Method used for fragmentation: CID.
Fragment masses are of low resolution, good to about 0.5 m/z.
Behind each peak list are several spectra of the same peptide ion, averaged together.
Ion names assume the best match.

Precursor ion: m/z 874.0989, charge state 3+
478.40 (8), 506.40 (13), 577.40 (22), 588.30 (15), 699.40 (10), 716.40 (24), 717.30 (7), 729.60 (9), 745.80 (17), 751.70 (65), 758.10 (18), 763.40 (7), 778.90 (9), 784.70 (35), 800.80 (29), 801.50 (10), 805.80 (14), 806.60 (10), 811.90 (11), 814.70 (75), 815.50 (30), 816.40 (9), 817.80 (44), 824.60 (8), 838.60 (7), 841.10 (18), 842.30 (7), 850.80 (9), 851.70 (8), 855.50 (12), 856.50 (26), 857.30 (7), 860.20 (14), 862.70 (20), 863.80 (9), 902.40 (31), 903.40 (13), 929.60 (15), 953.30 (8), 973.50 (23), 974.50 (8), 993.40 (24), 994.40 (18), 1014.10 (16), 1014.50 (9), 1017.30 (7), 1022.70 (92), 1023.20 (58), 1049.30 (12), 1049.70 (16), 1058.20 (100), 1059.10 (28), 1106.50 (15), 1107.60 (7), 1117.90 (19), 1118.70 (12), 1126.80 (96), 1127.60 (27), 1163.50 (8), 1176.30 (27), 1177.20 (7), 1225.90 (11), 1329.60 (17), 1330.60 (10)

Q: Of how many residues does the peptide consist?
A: A total of 27 residues.

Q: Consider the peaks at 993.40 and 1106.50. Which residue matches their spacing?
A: The interval measures 113.10 and matches leucine or isoleucine (L/I), residue mass 113.08.

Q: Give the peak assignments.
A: y6 (588.30), y7 +Q (716.40), y9 +SV (902.40), y10 +A (973.50), y14 (1329.60), y15^2 +K (729.60), y16^2 +G (758.10), y17^2 +L (814.70), y19^2 +DD (929.60), y21^2 +GE (1022.70), y22^2 +A (1058.20), y23^2 +H (1126.80), y24^2 +V (1176.30), y24^3 (784.70), y25^2 +V (1225.90), y25^3 (817.80), b5 (506.40), b6 +A (577.40), b8 +GE (763.40), b10 +DD (993.40), b11 +L (1106.50), b12 +G (1163.50), b17^2 (824.60), b18^2 +A (860.20), b20^2 +SV (953.30), b21^2 +Q (1017.30), y23^3 or b16-H2O^2 (751.70), y7 13C (717.30), y10 13C (974.50), b10 13C (994.40), b11 13C (1107.60), y14 13C (1330.60)

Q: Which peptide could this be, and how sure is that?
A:
* AVVVHAGEDDLGKGGNQASVQNGNAGR (confidence 99%)